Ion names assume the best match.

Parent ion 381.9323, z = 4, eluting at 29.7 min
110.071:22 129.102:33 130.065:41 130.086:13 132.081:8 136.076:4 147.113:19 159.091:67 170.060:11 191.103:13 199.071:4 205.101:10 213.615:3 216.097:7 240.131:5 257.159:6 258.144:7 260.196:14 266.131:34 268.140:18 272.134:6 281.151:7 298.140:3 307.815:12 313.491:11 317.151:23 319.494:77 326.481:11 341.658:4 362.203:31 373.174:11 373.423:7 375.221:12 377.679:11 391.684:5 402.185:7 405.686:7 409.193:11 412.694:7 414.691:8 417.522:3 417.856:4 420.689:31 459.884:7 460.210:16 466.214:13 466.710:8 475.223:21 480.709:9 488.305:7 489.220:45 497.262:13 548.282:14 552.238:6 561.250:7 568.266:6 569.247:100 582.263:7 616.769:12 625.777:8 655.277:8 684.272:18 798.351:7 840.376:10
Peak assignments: 147.113 -> y1 +K | 362.203 -> y3 +SQ | 548.282 -> y4 +W | 281.151 -> y6+++ +RH | 319.494 -> y7+++ +D | 268.140 -> b2 +(-17.03)-QR | 569.247 -> b4 +WD | 684.272 -> b5 +D | 840.376 -> b6 +R | 420.689 -> b6++ | 489.220 -> b7++ +H | 326.481 -> b7+++ | 582.263 -> b8++ +W | 625.777 -> b9++ +S | 417.522 -> b9+++ | 460.210 -> b10+++ +Q | 129.102 -> y1-H2O | 130.086 -> y1-NH3 | 257.159 -> y2-H2O | 258.144 -> y2-NH3 | 266.131 -> y4-NH3++ | 480.709 -> b7-NH3++ | 616.769 -> b9-H2O++ | 377.679 -> parent-NH3++++ | 216.097 -> int(SQ) | 272.134 -> int(DR) | 409.193 -> int(DRH) | 110.071 -> imm H | 159.091 -> imm W | 417.856 -> b9+++ M+1
Leading candidate: (-17.03)-QRWDDRHWSQK
Estimated probability: 0.99
Explained intensity: 66%
Bond coverage: 8 of 10
Protein match: Probable ATP-dependent RNA helicase DDX23 (DDX23, Q9BUQ8)
Protein positions: 350-360
Protein's organism: Homo sapiens
Precursor neutral mass: 1523.700 Da

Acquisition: Material from Homo sapiens was analysed. The protein sample was treated with trypsin for digestion. The experiment used HCD for fragmentation.